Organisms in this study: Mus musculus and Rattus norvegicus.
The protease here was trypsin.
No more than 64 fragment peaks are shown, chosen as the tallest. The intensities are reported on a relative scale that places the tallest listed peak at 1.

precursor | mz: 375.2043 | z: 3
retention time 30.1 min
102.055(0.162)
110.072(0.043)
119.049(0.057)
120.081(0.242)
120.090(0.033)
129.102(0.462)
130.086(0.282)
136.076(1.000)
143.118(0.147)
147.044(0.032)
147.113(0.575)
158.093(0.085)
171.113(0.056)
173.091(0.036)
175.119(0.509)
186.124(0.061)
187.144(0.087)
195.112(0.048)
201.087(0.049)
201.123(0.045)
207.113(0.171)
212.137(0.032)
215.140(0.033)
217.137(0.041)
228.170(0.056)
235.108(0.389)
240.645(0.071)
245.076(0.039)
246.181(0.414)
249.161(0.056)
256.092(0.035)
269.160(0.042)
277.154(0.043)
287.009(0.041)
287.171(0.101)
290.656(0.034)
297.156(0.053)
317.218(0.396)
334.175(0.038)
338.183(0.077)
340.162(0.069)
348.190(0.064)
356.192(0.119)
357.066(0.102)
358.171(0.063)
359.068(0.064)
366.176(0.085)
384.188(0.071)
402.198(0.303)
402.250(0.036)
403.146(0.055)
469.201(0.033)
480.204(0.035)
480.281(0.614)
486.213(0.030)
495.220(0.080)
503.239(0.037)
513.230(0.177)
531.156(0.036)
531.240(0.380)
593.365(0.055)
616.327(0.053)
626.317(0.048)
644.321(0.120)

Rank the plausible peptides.
- KGTDELYAVK | 99%

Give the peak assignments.
102.06 [imm. E]; 129.10 [y1-H2O]; 130.09 [y1-NH3]; 136.08 [imm. Y]; 143.12 [int. AV-CO]; 147.11 [y1]; 171.11 [int. AV]; 186.12 [b2]; 207.11 [int. YA-CO]; 228.17 [y2-H2O]; 235.11 [int. YA]; 240.65 [y4^2+]; 245.08 [int. DE]; 246.18 [y2]; 249.16 [int. LY-CO]; 269.16 [b3-H2O]; 277.15 [int. LY]; 287.17 [b3]; 317.22 [y3]; 334.18 [int. YAV]; 348.19 [int. LYA]; 384.19 [b4-H2O]; 402.20 [b4]; 403.15 [int. GTDE]; 480.28 [y4]; 513.23 [b5-H2O]; 531.24 [b5]; 593.37 [y5]; 616.33 [a6]; 626.32 [b6-H2O]; 644.32 [b6]

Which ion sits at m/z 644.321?
m/z 644.321 is due to b6, that is, the first 6 residues (KGTDEL), charge 1+.

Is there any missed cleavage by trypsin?
Cleavage did not occur after K1; the total is 1.

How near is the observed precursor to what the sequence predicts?
Calculation gives m/z 375.2046, hence an error of -0.9 ppm.